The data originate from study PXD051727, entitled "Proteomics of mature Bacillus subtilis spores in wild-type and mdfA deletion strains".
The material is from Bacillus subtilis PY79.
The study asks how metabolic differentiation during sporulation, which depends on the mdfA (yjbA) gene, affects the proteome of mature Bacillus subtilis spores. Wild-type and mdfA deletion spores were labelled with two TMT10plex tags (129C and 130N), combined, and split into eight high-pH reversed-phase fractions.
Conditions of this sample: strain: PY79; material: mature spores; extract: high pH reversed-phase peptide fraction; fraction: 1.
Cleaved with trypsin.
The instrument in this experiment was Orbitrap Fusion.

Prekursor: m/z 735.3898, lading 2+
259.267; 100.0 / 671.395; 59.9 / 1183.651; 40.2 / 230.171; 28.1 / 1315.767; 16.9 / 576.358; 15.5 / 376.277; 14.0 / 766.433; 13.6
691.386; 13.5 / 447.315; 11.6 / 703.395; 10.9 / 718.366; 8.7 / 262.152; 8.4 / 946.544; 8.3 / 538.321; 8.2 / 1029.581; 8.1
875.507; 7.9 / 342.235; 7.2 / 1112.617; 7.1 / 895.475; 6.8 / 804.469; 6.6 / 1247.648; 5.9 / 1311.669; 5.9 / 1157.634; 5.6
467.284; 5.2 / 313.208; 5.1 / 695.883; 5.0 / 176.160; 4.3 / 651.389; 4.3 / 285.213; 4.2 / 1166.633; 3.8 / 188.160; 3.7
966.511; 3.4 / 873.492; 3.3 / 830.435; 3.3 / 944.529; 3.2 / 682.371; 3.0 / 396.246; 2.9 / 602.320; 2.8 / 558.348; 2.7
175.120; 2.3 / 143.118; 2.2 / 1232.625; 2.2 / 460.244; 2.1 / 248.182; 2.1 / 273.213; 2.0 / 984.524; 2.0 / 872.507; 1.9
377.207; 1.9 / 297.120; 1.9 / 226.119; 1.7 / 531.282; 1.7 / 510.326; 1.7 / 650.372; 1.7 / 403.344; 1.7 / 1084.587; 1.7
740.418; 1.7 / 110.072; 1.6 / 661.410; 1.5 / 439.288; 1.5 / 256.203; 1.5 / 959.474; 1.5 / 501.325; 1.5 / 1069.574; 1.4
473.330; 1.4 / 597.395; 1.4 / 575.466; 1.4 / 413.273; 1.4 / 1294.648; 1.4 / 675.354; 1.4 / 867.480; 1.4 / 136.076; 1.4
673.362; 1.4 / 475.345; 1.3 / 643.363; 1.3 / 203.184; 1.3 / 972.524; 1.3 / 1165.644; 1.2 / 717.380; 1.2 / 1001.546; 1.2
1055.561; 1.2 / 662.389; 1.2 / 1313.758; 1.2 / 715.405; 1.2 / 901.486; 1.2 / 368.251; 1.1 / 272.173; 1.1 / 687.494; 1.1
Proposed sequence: [+229.1629]-M[+15.9949]M[+15.9949]AAIDEAK[+229.1629] - high
Modifications: a TMT 6/10/11-plex tag on the N-terminus, oxidation on M1, oxidation on M2 and a TMT 6/10/11-plex tag on K9 | Calculated mass: 1468.7671 Da | Precursor mass error: -1.4 ppm | Bonds covered: 8 of 8 | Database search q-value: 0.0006 | From protein: Chorismate synthase (aroC, P31104) | Position in protein: 202-210 | Precursor neutral mass: 1468.765 Da
Ions assigned: [(230.171, "cleaved tag"), (376.277, "y1"), (377.207, "b1"), (447.315, "y2"), (460.244, "b2-64"), (531.282, "b3-64"), (558.348, "y3-18"), (576.358, "y3"), (602.320, "b4-64"), (691.386, "y4"), (703.395, "precursor-64^2+"), (715.405, "b5-64"), (804.469, "y5"), (830.435, "b6-64"), (875.507, "y6"), (946.544, "y7"), (959.474, "b7-64"), (1029.581, "y8-64")]